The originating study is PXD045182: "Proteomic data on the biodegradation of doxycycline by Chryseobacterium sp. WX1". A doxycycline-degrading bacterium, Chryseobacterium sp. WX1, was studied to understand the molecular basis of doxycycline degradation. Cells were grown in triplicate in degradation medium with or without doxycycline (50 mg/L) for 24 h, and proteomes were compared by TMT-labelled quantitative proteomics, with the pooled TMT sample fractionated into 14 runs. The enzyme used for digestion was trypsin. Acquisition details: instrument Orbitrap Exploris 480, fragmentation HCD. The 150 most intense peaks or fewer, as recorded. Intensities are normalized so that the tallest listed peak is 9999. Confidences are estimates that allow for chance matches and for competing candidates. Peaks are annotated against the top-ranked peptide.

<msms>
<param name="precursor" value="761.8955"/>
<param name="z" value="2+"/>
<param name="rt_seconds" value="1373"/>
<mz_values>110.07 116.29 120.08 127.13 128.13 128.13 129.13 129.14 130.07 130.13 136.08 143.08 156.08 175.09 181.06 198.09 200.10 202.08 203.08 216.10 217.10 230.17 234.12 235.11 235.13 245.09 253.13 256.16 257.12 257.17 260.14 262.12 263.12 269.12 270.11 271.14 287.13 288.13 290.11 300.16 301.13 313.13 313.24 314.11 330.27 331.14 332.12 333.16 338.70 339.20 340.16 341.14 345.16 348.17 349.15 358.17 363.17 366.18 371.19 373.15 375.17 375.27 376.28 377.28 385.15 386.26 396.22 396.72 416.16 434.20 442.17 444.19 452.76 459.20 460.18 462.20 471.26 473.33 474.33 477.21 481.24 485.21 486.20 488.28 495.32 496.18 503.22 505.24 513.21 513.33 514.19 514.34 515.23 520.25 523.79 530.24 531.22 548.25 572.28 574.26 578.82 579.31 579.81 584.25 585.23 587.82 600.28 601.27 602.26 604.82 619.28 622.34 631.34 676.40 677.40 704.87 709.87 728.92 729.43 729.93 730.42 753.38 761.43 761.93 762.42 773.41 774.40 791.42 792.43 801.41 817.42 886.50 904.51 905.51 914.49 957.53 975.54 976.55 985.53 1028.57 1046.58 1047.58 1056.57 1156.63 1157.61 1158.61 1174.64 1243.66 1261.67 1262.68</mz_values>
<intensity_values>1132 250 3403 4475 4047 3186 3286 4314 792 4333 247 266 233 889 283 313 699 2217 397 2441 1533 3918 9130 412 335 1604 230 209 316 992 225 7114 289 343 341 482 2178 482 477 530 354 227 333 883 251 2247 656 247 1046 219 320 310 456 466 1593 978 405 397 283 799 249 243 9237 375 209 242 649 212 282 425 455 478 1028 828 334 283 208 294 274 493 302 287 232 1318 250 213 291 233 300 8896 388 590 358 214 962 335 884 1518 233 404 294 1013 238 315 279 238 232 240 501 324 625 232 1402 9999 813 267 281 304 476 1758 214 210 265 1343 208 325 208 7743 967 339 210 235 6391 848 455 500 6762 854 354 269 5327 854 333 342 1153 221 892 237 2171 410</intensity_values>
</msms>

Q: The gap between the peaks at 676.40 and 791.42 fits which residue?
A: Delta = 115.02; match: aspartate (D) (residue mass 115.03).

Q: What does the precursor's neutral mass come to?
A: The value is 1521.776 Da, the product of (m/z − 1.00728) and 2.

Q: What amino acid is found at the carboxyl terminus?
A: The residue is lysine (K).

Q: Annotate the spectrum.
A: y1 (376.28), y2 (513.33), y3 (676.40), y4 (791.42), y5 (904.51), y5^2 (452.76), y6 (975.54), y6^2 (488.28), y7 (1046.58), y7^2 (523.79), y8 (1174.64), y8^2 (587.82), y9 (1261.67), y9^2 (631.34), y10^2 (704.87), b2 (262.12), b3 (349.15), b4 (477.21), b5 (548.25), b6 (619.28), b10^2 (574.26), y2-H2O (495.32), y4-H2O (773.41), y4-NH3 (774.40), y5-H2O (886.50), y6-H2O (957.53), y7-H2O (1028.57), y8-H2O (1156.63), y8-NH3 (1157.61), y8-H2O^2 (578.82), y8-NH3^2 (579.31), y9-H2O (1243.66), y9-H2O^2 (622.34), b2-NH3 (245.09), b3-H2O (331.14), b3-NH3 (332.12), b4-H2O (459.20), b4-NH3 (460.18), b5-H2O (530.24), b5-NH3 (531.22), b6-H2O (601.27), b6-NH3 (602.26), a2 (234.12), a5 (520.25), prec-NH3^2 (753.38), AA internal (143.08), SQ-H2O internal (198.09), QA internal (200.10), SQ internal (216.10), FS-H2O internal (217.10), FS internal (235.11), AAL internal (256.16), SQA-H2O internal (269.12), QAA internal (271.14), SQA internal (287.13), ALD internal (300.16), YH internal (301.13), FSQ-H2O internal (345.16), SQAA internal (358.17), FSQ internal (363.17), AALD internal (371.19), DYH internal (416.16), FSQA internal (434.20), imm(H) (110.07), imm(F) (120.08), imm(Y) (136.08), intact tag (230.17), reporter (127.13), reporter (128.13), reporter (128.13), reporter (129.13), reporter (129.14), reporter (130.13), a2 isotope (235.13), b2 isotope (263.12), y1 isotope (377.28), y2 isotope (514.34), y8-NH3^2 isotope (579.81), y3 isotope (677.40), y4 isotope (792.43), y5 isotope (905.51), y6 isotope (976.55), y7 isotope (1047.58), y8-NH3 isotope (1158.61), y9 isotope (1262.68)

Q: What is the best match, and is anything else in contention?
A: NFSQAALDYHK[TMT6plex]
Chance of being right: 99%

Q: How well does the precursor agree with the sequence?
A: Error in ppm: -0.9 (calculated m/z 761.8962).

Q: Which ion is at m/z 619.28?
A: The m/z 619.28 peak is b6, meaning the first 6 residues (NFSQAA), charge 1+.

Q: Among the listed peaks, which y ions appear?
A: y1, y2, y3, y4, y5, y6, y7, y8, y9 and y10.

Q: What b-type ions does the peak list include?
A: b2, b3, b4, b5, b6 and b10.